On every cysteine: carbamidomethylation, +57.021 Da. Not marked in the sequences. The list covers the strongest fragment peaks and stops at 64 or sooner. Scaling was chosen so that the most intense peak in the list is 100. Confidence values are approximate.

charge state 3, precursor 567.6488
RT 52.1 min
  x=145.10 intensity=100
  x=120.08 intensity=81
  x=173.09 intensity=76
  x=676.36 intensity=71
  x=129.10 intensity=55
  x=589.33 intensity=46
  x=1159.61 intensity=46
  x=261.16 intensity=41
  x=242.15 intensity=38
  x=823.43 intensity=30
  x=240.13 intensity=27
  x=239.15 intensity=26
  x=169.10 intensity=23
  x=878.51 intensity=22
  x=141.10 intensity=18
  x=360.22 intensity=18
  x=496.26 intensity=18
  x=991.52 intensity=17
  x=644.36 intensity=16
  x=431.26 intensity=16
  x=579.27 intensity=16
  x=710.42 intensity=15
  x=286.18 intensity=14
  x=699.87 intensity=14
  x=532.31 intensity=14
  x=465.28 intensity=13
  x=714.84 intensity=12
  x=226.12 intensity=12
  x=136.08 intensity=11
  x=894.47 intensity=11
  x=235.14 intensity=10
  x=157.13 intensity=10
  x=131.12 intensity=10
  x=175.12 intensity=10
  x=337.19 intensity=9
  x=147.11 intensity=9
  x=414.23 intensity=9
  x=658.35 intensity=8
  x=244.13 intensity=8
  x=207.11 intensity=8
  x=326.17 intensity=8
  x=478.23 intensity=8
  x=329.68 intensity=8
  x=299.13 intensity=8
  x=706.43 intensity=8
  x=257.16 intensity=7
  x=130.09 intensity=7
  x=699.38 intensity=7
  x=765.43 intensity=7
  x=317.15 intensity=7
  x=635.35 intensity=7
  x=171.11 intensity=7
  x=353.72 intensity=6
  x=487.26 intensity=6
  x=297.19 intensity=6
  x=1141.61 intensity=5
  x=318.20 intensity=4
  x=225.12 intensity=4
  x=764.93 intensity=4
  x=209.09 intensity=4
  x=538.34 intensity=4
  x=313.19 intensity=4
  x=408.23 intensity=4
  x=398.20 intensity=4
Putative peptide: TAIQKPAPAFSGTAVNK
Estimated confidence: 0.99
Elemental formula: C76H125N21O23
Calculated mass: 1699.9257 Da
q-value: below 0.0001
From protein: thioredoxin-dependent peroxiredoxin (NEMVEDRAFT_v1g198315, A7RK73)
Taxon: Nematostella vectensis
Order not fixed by the main ion series: T1-A2, P6-A7
Peaks accounted for:
  x=145.10 intensity=100 annotation=a2
  x=120.08 intensity=81 annotation=imm F
  x=173.09 intensity=76 annotation=b2
  x=676.36 intensity=71 annotation=y7
  x=129.10 intensity=55 annotation=y1-H2O
  x=589.33 intensity=46 annotation=y6
  x=1159.61 intensity=46 annotation=y12
  x=261.16 intensity=41 annotation=y2
  x=242.15 intensity=38 annotation=IQ internal
  x=823.43 intensity=30 annotation=y8
  x=240.13 intensity=27 annotation=APA internal
  x=239.15 intensity=26 annotation=n/a
  x=169.10 intensity=23 annotation=PA internal
  x=878.51 intensity=22 annotation=b9
  x=141.10 intensity=18 annotation=PA-CO internal
  x=360.22 intensity=18 annotation=y3
  x=496.26 intensity=18 annotation=y10^2+
  x=991.52 intensity=17 annotation=y10
  x=644.36 intensity=16 annotation=y13^2+
  x=431.26 intensity=16 annotation=y4
  x=579.27 intensity=16 annotation=n/a
  x=710.42 intensity=15 annotation=b7
  x=286.18 intensity=14 annotation=b3
  x=699.87 intensity=14 annotation=y14-NH3^2+
  x=532.31 intensity=14 annotation=y5
  x=465.28 intensity=13 annotation=n/a
  x=714.84 intensity=12 annotation=n/a
  x=226.12 intensity=12 annotation=n/a
  x=136.08 intensity=11 annotation=n/a
  x=894.47 intensity=11 annotation=y9
  x=235.14 intensity=10 annotation=n/a
  x=157.13 intensity=10 annotation=n/a
  x=131.12 intensity=10 annotation=n/a
  x=175.12 intensity=10 annotation=n/a
  x=337.19 intensity=9 annotation=PAPA internal
  x=147.11 intensity=9 annotation=y1
  x=414.23 intensity=9 annotation=b4
  x=658.35 intensity=8 annotation=y7-H2O
  x=244.13 intensity=8 annotation=y2-NH3
  x=207.11 intensity=8 annotation=n/a
  x=326.17 intensity=8 annotation=n/a
  x=478.23 intensity=8 annotation=n/a
  x=329.68 intensity=8 annotation=y7-H2O^2+
  x=299.13 intensity=8 annotation=n/a
  x=706.43 intensity=8 annotation=n/a
  x=257.16 intensity=7 annotation=QK internal
  x=130.09 intensity=7 annotation=y1-NH3
  x=699.38 intensity=7 annotation=y14-H2O^2+
  x=765.43 intensity=7 annotation=y15^2+ iso1
  x=317.15 intensity=7 annotation=SGTA internal
  x=635.35 intensity=7 annotation=y13-H2O^2+
  x=171.11 intensity=7 annotation=AV internal
  x=353.72 intensity=6 annotation=n/a
  x=487.26 intensity=6 annotation=y10-H2O^2+
  x=297.19 intensity=6 annotation=KPA internal
  x=1141.61 intensity=5 annotation=n/a
  x=318.20 intensity=4 annotation=n/a
  x=225.12 intensity=4 annotation=n/a
  x=764.93 intensity=4 annotation=y15^2+
  x=209.09 intensity=4 annotation=n/a
  x=538.34 intensity=4 annotation=n/a
  x=313.19 intensity=4 annotation=AIQ internal
  x=408.23 intensity=4 annotation=n/a
  x=398.20 intensity=4 annotation=n/a

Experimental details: Source organism: Nematostella vectensis. The proteins were cleaved with trypsin. MS instrument: Q Exactive | fragmentation: HCD.